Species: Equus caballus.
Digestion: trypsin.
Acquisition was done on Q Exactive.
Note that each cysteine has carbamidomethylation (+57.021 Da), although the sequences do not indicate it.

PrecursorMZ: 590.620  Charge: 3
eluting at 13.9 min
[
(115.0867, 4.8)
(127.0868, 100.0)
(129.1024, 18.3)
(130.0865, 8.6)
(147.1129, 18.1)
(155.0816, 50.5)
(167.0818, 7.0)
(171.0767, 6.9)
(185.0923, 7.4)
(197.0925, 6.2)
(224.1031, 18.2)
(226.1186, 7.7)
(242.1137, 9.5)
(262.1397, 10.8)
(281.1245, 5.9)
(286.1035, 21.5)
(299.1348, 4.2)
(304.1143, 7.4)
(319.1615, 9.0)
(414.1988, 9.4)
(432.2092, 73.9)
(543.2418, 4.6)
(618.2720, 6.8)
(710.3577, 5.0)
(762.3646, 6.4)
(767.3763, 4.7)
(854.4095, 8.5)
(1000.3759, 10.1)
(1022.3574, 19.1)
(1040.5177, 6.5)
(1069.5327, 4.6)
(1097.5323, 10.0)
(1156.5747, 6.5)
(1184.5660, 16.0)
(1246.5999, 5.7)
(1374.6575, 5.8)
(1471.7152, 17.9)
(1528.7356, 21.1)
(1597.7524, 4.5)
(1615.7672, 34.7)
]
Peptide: none found
Neutral mass: 1768.838 Da